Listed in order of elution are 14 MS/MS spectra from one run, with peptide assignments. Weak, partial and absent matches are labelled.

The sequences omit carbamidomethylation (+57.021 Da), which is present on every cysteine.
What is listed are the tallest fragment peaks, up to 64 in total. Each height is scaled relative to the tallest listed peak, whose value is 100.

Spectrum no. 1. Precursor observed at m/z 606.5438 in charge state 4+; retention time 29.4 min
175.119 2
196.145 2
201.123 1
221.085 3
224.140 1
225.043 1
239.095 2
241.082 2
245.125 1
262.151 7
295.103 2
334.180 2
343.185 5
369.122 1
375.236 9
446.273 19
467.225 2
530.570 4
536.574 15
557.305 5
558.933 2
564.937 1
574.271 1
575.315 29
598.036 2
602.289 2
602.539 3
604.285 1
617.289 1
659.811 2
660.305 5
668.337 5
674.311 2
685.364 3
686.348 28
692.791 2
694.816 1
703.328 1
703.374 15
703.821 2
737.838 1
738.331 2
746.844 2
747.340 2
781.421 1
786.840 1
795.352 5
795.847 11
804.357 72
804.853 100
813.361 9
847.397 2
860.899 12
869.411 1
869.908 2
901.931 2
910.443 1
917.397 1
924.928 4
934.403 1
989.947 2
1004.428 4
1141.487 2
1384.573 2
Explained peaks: 175.119 y1 | 201.123 internal-LS | 224.140 b2-H2O | 245.125 y2-NH3 | 262.151 y2 | 343.185 y6-H2O^2 | 375.236 y3 | 446.273 y4 | 467.225 b4 | 536.574 b14^3 | 557.305 y5-H2O | 574.271 b15^3 | 575.315 y5 | 602.289 precursor-NH3^4 | 602.539 precursor-NH3^4+i | 604.285 b5 | 659.811 b11^2 | 685.364 y6-H2O | 686.348 y6-NH3 | 694.816 b12-NH3^2 | 703.328 b12^2 | 703.374 y6 | 737.838 b13-H2O^2 | 738.331 b13-NH3^2 | 746.844 b13^2 | 747.340 b13^2+i | 795.352 b14-H2O^2 | 795.847 b14-NH3^2 | 804.357 b14^2 | 804.853 b14^2+i | 860.899 b15^2 | 901.931 y16-NH3^2 | 910.443 y16^2 | 924.928 b16^2 | 934.403 b8
Rank 1: QINE(-18.01)HSQDRVESSDIQEALSR (70%) or QINEHSQD(-18.01)RVESSDIQEALSR (10%) or QINEHS(-18.01)QDRVESSDIQEALSR (5%)
The peaks do not settle the modification site.

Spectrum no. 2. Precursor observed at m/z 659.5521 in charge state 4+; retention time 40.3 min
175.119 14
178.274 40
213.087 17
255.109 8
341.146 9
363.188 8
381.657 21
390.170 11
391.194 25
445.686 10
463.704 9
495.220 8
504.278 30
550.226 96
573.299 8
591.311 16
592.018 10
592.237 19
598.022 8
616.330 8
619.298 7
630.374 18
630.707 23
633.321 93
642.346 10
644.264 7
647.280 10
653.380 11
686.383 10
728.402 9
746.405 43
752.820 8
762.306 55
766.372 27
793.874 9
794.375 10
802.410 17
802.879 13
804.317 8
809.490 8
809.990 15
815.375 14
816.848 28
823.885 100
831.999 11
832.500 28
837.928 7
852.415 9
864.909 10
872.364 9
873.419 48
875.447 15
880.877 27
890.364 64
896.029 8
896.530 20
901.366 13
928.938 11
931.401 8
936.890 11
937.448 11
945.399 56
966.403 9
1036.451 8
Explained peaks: none made
Rank 1: unidentified

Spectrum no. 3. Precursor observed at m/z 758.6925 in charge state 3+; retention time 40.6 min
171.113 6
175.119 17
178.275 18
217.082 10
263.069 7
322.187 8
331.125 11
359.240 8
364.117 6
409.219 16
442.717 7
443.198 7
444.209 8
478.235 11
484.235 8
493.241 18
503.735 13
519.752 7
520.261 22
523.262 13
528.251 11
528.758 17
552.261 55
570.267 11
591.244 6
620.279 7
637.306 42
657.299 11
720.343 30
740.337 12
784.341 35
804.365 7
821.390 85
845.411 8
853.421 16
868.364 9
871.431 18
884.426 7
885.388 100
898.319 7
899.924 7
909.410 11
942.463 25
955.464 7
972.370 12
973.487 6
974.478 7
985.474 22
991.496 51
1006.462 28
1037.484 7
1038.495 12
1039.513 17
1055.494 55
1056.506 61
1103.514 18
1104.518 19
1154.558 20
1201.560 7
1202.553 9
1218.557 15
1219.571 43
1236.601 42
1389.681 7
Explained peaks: 171.113 a2 | 175.119 y1 | 322.187 y2 | 409.219 y3 | 443.198 y7^2 | 484.235 b9-H2O^2 | 493.241 b9^2 | 519.752 b10-H2O^2 | 523.262 y4 | 528.251 y8^2 | 528.758 b10^2 | 552.261 b5-H2O | 570.267 b5 | 620.279 y5-NH3 | 637.306 y5 | 657.299 b6 | 720.343 y6-CH4SO | 740.337 b7-H2O | 784.341 y6 | 821.390 y7-CH4SO | 853.421 b8-H2O | 868.364 y7-NH3 | 871.431 b8 | 885.388 y7 | 985.474 b9 | 991.496 y8-CH4SO | 1037.484 y8-H2O | 1055.494 y8 | 1056.506 b10 | 1154.558 y9-CH4SO | 1201.560 b11-H2O | 1202.553 b11-NH3 | 1218.557 y9 | 1219.571 b11 | 1389.681 b12
Rank 1: TPFSHSTINAYK(+42.01)TM(+15.99)NNSFR (90%)
Elemental formula: C99H148N28O32S; Monoisotopic mass: 2273.0535 Da; Bond coverage: 13 of 18; Source protein: DNA replication regulator SLD3 (SLD3, P53135)

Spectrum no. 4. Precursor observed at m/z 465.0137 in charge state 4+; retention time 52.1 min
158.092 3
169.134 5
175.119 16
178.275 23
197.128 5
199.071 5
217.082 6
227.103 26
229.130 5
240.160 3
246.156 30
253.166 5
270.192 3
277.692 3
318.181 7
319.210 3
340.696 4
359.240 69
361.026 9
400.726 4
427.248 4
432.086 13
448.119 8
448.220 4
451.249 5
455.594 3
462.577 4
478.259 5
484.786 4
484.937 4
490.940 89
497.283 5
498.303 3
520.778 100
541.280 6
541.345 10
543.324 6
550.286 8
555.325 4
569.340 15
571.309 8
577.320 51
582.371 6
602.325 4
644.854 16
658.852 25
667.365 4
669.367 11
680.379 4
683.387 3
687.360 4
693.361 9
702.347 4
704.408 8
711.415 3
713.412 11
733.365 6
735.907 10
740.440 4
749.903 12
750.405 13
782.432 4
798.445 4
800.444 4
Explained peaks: 158.092 y1-NH3 | 175.119 y1 | 229.130 y2-NH3 | 246.156 y2 | 253.166 b2-NH3 | 270.192 b2 | 359.240 y3 | 462.577 b12^3 | 498.303 b4 | 520.778 b9^2 | 541.345 y5 | 569.340 b5 | 577.320 b10^2 | 644.854 y11^2 | 658.852 b11^2 | 680.379 y12^2 | 693.361 b12^2 | 704.408 y6 | 749.903 b13^2 | 750.405 b13^2+i
Rank 1: IREVAAREDLYS(-18.01)LLAR (90%)
Elemental formula: C82H137N25O24; Monoisotopic mass: 1856.0268 Da; Bond coverage: 10 of 15; Source protein: DNA replication licensing factor MCM4 (MCM4, P30665)

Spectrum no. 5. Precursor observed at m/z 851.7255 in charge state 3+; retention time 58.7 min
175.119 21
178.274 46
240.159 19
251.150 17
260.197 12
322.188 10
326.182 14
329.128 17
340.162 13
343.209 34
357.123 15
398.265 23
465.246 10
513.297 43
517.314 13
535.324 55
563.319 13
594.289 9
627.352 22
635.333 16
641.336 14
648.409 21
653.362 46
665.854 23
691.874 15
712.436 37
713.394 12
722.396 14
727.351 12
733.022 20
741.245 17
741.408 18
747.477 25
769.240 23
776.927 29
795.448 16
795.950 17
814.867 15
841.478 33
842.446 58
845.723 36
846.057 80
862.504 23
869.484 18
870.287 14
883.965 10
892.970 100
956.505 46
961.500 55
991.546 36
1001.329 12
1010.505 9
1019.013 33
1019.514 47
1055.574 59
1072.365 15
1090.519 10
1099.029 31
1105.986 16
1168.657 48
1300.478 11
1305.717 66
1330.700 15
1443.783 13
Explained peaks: 175.119 y1 | 326.182 y3-NH3 | 329.128 a3 | 343.209 y3 | 357.123 b3 | 513.297 y9^2 | 627.352 y11^2 | 691.874 y12^2 | 713.394 y6 | 733.022 y19^3 | 741.245 a6 | 741.408 y13^2 | 769.240 b6 | 776.927 y14^2 | 842.446 y15^2 | 845.723 precursor-H2O^3 | 846.057 precursor-NH3^3 | 869.484 y8 | 870.287 b7 | 883.965 y16-H2O^2 | 892.970 y16^2 | 961.500 y17^2 | 1001.329 b8 | 1010.505 y18-NH3^2 | 1019.013 y18^2 | 1019.514 y18^2+i | 1072.365 b9 | 1090.519 y19-NH3^2 | 1099.029 y19^2 | 1105.986 b19^2 | 1300.478 b11
Rank 1: CN(-17.03)VCDHTMAVEIDRGVIQEPAR (75%)

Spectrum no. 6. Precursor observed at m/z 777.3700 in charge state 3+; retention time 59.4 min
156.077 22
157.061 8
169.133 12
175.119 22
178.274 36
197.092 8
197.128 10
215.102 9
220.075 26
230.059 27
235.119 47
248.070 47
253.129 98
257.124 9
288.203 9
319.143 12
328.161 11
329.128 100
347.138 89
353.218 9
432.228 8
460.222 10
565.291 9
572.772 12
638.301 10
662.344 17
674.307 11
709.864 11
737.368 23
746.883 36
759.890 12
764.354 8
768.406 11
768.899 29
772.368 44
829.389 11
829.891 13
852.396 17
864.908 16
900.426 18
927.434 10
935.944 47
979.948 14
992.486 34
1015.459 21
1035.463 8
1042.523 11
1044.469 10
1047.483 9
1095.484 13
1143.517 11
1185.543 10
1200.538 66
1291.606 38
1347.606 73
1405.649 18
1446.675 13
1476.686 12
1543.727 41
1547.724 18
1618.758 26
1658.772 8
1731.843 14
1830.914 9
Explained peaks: 156.077 y1 | 169.133 internal-PV-CO | 197.128 internal-PV | 215.102 internal-DV | 220.075 a2 | 230.059 b2-H2O | 235.119 y2-H2O | 248.070 b2 | 253.129 y2 | 257.124 internal-AAN | 319.143 a3 | 328.161 internal-AAAN | 329.128 b3-H2O | 347.138 b3 | 432.228 a4 | 460.222 b4 | 638.301 y5 | 674.307 y11^2 | 737.368 y6 | 772.368 y13^2 | 829.389 y14^2 | 829.891 y14^2+i | 852.396 y7 | 864.908 y15^2 | 900.426 y16^2 | 927.434 y17-NH3^2 | 935.944 y17^2 | 992.486 y18^2 | 1015.459 y8 | 1143.517 y9 | 1200.538 y10 | 1347.606 y11 | 1446.675 y12 | 1543.727 y13
Rank 1: CSVIAAANPVFGQYDVNRDPH (99%)
Elemental formula: C101H152N30O32S; Monoisotopic mass: 2329.0910 Da; Bond coverage: 17 of 20; Source protein: DNA replication licensing factor MCM3 (MCM3, P24279)

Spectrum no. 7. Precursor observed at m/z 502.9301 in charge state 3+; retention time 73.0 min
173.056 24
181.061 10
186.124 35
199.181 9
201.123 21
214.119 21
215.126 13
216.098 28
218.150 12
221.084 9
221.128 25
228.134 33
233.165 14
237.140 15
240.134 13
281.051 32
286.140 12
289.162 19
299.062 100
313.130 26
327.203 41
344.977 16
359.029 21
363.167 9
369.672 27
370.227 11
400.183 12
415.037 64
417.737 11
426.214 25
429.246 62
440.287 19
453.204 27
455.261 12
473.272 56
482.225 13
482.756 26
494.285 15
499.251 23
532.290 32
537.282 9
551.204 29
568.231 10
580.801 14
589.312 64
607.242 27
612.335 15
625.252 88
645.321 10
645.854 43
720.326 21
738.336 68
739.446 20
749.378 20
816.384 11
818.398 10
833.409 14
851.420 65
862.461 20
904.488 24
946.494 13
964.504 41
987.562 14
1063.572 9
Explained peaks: none made
Rank 1: no confident match

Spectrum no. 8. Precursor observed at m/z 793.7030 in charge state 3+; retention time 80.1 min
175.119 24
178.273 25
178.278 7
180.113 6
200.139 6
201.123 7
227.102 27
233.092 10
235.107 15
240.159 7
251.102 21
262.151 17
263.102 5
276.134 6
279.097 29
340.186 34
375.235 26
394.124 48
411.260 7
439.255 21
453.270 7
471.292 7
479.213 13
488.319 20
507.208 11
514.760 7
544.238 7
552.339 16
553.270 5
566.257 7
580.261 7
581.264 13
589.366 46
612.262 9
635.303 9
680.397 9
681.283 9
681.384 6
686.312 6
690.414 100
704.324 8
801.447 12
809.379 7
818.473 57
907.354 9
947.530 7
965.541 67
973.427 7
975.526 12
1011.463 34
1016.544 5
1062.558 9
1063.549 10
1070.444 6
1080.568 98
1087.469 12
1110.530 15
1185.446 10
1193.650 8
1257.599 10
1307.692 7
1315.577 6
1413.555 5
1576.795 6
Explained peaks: 175.119 y1 | 201.123 internal-LS | 235.107 internal-DF-CO | 251.102 a2 | 262.151 y2 | 263.102 internal-DF | 276.134 internal-FQ | 279.097 b2 | 375.235 y3 | 394.124 b3 | 471.292 y4-NH3 | 479.213 a4 | 488.319 y4 | 507.208 b4 | 544.238 b10-H3PO4^2 | 589.366 y5 | 612.262 internal-PGDNID | 635.303 b5 | 690.414 y6 | 704.324 b6-H3PO4 | 801.447 y7-NH3 | 818.473 y7 | 947.530 y8-H2O | 965.541 y8 | 973.427 b9-H3PO4 | 1062.558 y9-H2O | 1063.549 y9-NH3 | 1080.568 y9 | 1087.469 b10-H3PO4 | 1185.446 b10 | 1193.650 y10 | 1307.692 y11 | 1315.577 b12-H3PO4 | 1413.555 b12 | 1576.795 y14
Rank 1: YDDLKS(+79.97)PGDNIDFQTTILSR picked at isotope +1 (99%)
Elemental formula: C100H157N26O39P; Monoisotopic mass: 2377.0839 Da; Bond coverage: 16 of 19; Source protein: Minichromosome maintenance protein 5 (MCM5, P29496)

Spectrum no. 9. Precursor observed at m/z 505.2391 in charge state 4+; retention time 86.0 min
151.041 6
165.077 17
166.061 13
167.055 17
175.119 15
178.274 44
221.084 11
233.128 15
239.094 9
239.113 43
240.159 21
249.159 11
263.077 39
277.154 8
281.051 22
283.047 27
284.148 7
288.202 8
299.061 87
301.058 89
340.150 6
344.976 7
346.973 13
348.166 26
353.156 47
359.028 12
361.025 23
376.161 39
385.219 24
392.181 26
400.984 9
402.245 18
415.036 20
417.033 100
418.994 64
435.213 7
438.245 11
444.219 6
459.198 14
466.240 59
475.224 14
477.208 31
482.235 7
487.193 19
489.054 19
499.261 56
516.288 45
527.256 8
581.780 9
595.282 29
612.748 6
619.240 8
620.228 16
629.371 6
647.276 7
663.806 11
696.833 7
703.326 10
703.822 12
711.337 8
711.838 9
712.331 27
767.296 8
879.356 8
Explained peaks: 175.119 y1 | 239.113 b2 | 288.202 y2 | 353.156 b3 | 385.219 y3-NH3 | 402.245 y3 | 438.245 a4 | 466.240 b4 | 499.261 y4-NH3 | 516.288 y4 | 595.282 b5 | 612.748 b10-H2O^2 | 629.371 y5 | 663.806 y10^2 | 703.326 y11-H2O^2 | 703.822 y11-NH3^2 | 712.331 y11^2
Rank 1: THNLEPYFESFINNLR with an aluminium ion in place of three protons (+23.958 Da); the site is not settled (90%)
Source protein: Keratin, type II cytoskeletal 1 (KRT1, P04264)

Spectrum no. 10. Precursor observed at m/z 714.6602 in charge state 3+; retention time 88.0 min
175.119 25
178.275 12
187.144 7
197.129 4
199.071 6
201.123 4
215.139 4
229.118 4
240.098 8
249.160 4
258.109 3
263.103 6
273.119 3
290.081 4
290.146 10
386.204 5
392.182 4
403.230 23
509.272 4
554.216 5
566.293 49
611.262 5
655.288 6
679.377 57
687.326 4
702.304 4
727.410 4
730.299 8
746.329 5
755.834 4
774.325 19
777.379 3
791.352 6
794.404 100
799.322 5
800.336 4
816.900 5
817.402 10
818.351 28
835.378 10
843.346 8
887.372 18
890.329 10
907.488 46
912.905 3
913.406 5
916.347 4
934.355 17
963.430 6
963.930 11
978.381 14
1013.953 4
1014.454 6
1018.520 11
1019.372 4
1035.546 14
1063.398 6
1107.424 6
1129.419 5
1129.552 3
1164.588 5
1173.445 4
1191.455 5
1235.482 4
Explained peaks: 175.119 y1 | 187.144 a2 | 197.129 b2-H2O | 201.123 internal-SL | 215.139 b2 | 229.118 internal-LD | 240.098 internal-EQ-H2O | 258.109 internal-EQ | 273.119 y2-NH3 | 290.081 internal-CE | 290.146 y2 | 386.204 y3-NH3 | 392.182 internal-DLY | 403.230 y3 | 509.272 y8-H2O^2 | 566.293 y4 | 655.288 b6 | 679.377 y5 | 777.379 y6-NH3 | 794.404 y6 | 800.336 b7-H2O | 818.351 b7 | 907.488 y7 | 978.381 b8 | 1018.520 y8-NH3 | 1035.546 y8 | 1107.424 b9 | 1164.588 y9 | 1235.482 b10
Rank 1: ITTSLDYCEQLDLYLDR, carrying an aluminium ion in place of three protons (+23.958 Da) at an undetermined site (90%)
Source protein: DNA replication regulator SLD3 (SLD3, P53135)

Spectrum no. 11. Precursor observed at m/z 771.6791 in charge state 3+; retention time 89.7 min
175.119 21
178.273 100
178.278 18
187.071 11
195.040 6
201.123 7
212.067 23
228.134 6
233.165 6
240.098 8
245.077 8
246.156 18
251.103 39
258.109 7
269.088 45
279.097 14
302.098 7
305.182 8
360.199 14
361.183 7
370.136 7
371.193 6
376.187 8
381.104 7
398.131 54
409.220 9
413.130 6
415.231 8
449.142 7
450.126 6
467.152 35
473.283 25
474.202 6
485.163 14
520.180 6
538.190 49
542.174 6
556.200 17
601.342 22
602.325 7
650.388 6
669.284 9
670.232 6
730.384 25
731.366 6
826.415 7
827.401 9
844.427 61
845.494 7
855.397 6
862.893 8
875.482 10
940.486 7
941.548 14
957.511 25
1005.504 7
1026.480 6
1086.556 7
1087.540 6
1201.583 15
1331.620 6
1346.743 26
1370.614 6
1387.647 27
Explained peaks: 175.119 y1 | 187.071 internal-GE | 195.040 b2-NH3 | 212.067 b2 | 228.134 internal-IN | 240.098 internal-EQ-H2O | 245.077 internal-ED | 246.156 y2 | 258.109 internal-EQ | 269.088 b3 | 302.098 internal-GED | 360.199 y3 | 370.136 a4 | 371.193 internal-IEQ | 381.104 b4-NH3 | 398.131 b4 | 467.152 b5-H2O | 473.283 y4 | 485.163 b5 | 538.190 b6-H2O | 556.200 b6 | 601.342 y5 | 669.284 b7 | 730.384 y6 | 826.415 y7-H2O | 827.401 y7-NH3 | 844.427 y7 | 940.486 y8-NH3 | 957.511 y8 | 1086.556 y9 | 1201.583 y10 | 1370.614 y12-NH3 | 1387.647 y12
Rank 1: N(-17.03)NGESAIEQGEDEINEQLNAR (35%) or NN(-17.03)GESAIEQGEDEINEQLNAR (35%)
The peaks do not settle the modification site.

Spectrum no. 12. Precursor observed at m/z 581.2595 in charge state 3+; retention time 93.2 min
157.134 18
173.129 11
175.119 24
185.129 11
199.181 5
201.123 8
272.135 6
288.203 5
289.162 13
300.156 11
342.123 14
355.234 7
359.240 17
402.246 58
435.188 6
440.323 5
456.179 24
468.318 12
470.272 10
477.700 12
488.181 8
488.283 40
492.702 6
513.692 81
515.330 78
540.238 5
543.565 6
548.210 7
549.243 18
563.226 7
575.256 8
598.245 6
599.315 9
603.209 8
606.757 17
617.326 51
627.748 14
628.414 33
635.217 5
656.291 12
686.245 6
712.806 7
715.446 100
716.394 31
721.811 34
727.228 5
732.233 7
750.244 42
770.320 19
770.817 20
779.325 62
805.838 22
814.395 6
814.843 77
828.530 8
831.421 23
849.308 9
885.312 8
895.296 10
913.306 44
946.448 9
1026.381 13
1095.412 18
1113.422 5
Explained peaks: 157.134 a2 | 175.119 y1 | 185.129 b2 | 288.203 y2 | 300.156 b3 | 359.240 y3 | 470.272 y4-H2O | 488.283 y4 | 543.565 y14^3 | 575.256 precursor-H2O^3 | 598.245 y10-NH3^2 | 599.315 y5-H2O | 606.757 y10^2 | 617.326 y5 | 656.291 y11^2 | 712.806 y12-H2O^2 | 716.394 y6 | 721.811 y12^2 | 770.320 y13-H2O^2 | 770.817 y13-NH3^2 | 779.325 y13^2 | 805.838 y14-H2O^2 | 814.395 y7-NH3 | 814.843 y14^2 | 831.421 y7 | 946.448 y8 | 1026.381 b9
Rank 1: LADMVDIDDVEEALR with a calcium ion in place of two protons (+37.947 Da) (unlocalised) (90%)
Source protein: DNA replication licensing factor MCM7 (MCM7, P38132)

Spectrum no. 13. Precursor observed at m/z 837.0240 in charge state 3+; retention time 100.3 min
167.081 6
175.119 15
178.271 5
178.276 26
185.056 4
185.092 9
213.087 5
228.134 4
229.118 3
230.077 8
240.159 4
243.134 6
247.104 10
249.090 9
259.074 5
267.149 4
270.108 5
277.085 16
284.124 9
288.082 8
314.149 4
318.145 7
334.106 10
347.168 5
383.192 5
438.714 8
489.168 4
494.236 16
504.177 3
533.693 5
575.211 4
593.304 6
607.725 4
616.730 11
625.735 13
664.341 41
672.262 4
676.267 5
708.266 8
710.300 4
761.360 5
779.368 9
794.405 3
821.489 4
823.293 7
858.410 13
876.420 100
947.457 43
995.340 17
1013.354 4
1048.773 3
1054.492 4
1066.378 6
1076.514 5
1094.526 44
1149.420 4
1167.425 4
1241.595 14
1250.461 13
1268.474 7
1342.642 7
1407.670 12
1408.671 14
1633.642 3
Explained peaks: 175.119 y1 | 213.087 b2-CH4SO | 249.090 a2 | 259.074 b2-H2O | 270.108 b3-CH4SO | 277.085 b2 | 284.124 internal-APD | 288.082 internal-DGD | 334.106 b3 | 347.168 y3 | 383.192 internal-PDAV | 438.714 y8^2 | 494.236 y4 | 504.177 b5 | 593.304 y5 | 664.341 y6 | 708.266 b7 | 761.360 y7-H2O | 779.368 y7 | 823.293 b8 | 858.410 y8-H2O | 876.420 y8 | 947.457 y9 | 995.340 b10 | 1066.378 b11 | 1076.514 y10-H2O | 1094.526 y10 | 1149.420 b12-H2O | 1167.425 b12 | 1241.595 y11 | 1250.461 b13-H2O | 1268.474 b13 | 1342.642 y12 | 1633.642 b16
Rank 1: M(+15.99)EGST(-18.01)GFDGDATTFFAPDAVFGDR (50%) or M(+15.99)EGS(-18.01)TGFDGDATTFFAPDAVFGDR (30%) or M(+15.99)EGSTGFD(-18.01)GDATTFFAPDAVFGDR (5%)
The peaks do not settle the modification site.
Source protein: DNA replication licensing factor MCM3 (MCM3, P24279)

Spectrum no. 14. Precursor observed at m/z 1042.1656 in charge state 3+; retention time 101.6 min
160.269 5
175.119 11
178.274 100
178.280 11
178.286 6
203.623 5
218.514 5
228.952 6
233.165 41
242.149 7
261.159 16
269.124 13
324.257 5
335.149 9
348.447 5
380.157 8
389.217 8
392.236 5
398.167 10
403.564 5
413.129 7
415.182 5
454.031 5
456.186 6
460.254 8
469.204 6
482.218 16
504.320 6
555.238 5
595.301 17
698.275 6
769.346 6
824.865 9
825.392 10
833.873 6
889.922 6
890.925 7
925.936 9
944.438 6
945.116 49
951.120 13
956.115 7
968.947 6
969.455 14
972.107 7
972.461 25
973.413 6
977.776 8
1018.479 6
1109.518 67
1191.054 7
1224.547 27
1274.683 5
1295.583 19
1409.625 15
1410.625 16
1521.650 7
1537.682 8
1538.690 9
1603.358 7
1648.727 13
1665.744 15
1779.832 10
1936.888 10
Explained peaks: 175.119 y1 | 233.165 a2 | 242.149 internal-LQ | 261.159 b2 | 335.149 y2 | 389.217 b3 | 415.182 internal-ADDL | 482.218 y3 | 595.301 y4 | 769.346 y12^2 | 824.865 y13-NH3^2 | 825.392 y6 | 889.922 y14^2 | 968.947 y16^2 | 969.455 y16^2+i | 972.461 y7 | 1018.479 y17^2 | 1109.518 y8 | 1224.547 y9 | 1295.583 y10 | 1409.625 y11 | 1410.625 y11+i | 1537.682 y12 | 1538.690 y12+i | 1648.727 y13-NH3 | 1665.744 y13 | 1936.888 y16
Rank 1: FLQGTQADDLVSAIQQNAN(+0.98)HFTELFCR (99%)
Elemental formula: C136H206N38O45S; Monoisotopic mass: 3123.4720 Da; Bond coverage: 17 of 26; Source protein: DNA replication licensing factor MCM7 (MCM7, P38132)

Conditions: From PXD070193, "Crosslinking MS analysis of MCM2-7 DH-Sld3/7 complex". Taxonomy: Saccharomyces cerevisiae. The proteins underwent trypsin digestion. What were the spectra measured on? Orbitrap Fusion Lumos.